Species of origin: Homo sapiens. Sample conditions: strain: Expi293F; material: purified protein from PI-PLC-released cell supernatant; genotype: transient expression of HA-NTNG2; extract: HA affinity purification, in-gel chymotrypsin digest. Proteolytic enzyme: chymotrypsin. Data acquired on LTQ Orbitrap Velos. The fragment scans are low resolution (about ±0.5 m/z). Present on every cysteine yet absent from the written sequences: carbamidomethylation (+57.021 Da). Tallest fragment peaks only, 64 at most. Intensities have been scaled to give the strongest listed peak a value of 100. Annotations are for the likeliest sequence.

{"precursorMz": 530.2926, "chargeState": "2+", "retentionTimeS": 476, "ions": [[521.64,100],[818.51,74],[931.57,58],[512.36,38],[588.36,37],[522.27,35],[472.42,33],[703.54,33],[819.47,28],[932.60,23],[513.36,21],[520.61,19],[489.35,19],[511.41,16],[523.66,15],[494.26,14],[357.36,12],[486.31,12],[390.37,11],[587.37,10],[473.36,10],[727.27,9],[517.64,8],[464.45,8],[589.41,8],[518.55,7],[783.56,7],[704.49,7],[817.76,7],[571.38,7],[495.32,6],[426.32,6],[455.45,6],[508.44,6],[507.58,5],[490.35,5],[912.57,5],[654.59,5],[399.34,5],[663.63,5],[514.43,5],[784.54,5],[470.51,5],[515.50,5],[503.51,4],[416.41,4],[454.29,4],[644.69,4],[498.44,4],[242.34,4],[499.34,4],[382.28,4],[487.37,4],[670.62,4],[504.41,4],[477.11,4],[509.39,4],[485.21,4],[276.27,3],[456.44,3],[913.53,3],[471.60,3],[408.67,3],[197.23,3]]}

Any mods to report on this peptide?
No modification to report.

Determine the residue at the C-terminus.
Arginine, i.e. R.

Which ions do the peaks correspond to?
521.64: parent-H2O++
818.51: y(7)
931.57: y(8)
588.36: y(5)
522.27: parent-NH3++
472.42: b(4)
703.54: y(6)
819.47: y(7) iso1
932.60: y(8) iso1
489.35: y(4)
357.36: b(3)
390.37: y(3)
473.36: b(4) iso1
589.41: y(5) iso1
704.49: y(6) iso1
571.38: b(5)
490.35: y(4) iso1
784.54: b(7)
454.29: b(4)-H2O
242.34: b(2)
670.62: b(6)
276.27: y(2)

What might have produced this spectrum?
KIDDVVNTR
Reliability: firm, 99%

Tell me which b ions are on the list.
b2, b3, b4, b5, b6 and b7.

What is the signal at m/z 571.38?
m/z 571.38 is identified as b(5), representing the first 5 residues (KIDDV), charge 1+.

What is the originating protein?
T-complex protein 1 subunit delta (CCT4, P50991), residues 531 to 539.

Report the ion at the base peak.
The peak at m/z 521.64 comes from parent-H2O++, that is, the whole peptide after loss of water.